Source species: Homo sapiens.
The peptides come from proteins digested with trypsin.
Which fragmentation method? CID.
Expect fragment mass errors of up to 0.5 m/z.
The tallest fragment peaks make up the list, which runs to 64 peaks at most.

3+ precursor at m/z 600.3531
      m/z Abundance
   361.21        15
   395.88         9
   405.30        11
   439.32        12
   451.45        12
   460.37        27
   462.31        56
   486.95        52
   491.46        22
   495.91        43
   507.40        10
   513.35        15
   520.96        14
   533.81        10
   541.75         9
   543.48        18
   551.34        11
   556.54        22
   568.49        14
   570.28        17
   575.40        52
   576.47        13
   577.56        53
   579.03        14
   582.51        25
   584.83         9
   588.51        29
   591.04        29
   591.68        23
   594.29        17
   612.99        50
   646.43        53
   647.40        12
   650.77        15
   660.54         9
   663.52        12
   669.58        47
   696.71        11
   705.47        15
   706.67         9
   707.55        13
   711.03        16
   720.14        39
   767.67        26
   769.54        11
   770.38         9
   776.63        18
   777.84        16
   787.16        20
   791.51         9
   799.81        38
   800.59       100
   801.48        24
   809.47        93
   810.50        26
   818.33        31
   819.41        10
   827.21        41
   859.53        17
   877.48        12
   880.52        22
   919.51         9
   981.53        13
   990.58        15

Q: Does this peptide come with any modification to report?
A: Negative.

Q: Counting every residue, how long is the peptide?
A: Its length is 18 residues.

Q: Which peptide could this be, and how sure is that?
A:
- LLGAHAAAITAYALTLTK (firm, 99%)

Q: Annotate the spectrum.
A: {"809.47": "y(7)", "462.31": "y(4)", "577.56": "b(12)²⁺", "646.43": "y(6)", "575.40": "y(5)", "486.95": "b(11)-H2O²⁺", "612.99": "b(13)²⁺", "669.58": "b(14)²⁺", "495.91": "b(11)²⁺", "827.21": "b(17)²⁺", "720.14": "b(15)²⁺", "460.37": "b(10)²⁺", "810.50": "y(7) isotope", "880.52": "y(8)", "491.46": "y(9)²⁺", "787.16": "y(16)²⁺", "776.63": "b(16)²⁺", "705.47": "b(8)", "361.21": "y(3)", "990.58": "b(11)", "576.47": "y(5) isotope", "981.53": "y(9)", "647.40": "y(6) isotope", "919.51": "b(10)", "791.51": "y(7)-H2O", "706.67": "b(8) isotope"}

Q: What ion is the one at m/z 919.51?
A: At m/z 919.51: b(10), corresponding to the first 10 residues (LLGAHAAAIT), charge 1+.

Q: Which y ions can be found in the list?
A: y3, y4, y5, y6, y7, y8, y9 and y16.

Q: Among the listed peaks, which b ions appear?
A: b8, b10, b11, b12, b13, b14, b15, b16 and b17.

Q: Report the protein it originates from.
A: Complement C4-A (C4A, P0C0L4), residues 1187 to 1204 (shared; other genes: 1).